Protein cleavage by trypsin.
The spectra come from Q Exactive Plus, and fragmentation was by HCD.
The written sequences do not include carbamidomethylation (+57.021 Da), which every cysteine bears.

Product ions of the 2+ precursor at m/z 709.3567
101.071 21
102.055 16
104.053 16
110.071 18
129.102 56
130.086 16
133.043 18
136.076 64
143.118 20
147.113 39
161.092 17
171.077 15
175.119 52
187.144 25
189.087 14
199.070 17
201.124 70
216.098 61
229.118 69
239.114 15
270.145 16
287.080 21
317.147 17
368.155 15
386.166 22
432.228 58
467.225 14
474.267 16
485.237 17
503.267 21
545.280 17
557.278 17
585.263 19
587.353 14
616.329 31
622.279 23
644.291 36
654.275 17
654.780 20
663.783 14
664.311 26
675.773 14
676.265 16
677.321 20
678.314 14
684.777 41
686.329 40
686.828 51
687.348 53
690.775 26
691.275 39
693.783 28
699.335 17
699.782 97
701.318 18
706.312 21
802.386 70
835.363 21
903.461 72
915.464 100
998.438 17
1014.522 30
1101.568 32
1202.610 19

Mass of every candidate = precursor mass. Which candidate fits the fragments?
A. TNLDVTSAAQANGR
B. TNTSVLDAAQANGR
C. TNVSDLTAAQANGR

Final answer: B, TNTSVLDAAQANGR.

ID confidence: firm
Annotated peaks: 101.071 [immonium Q] | 175.119 [y1] | 199.070 [b2-NH3] | 216.098 [b2] | 317.147 [b3] | 386.166 [b4-H2O] | 485.237 [b5-H2O] | 545.280 [y5] | 616.329 [b6] | 687.348 [y7] | 802.386 [b8] | 915.464 [y9] | 1014.522 [y10] | 1101.568 [y11] | 1202.610 [y12]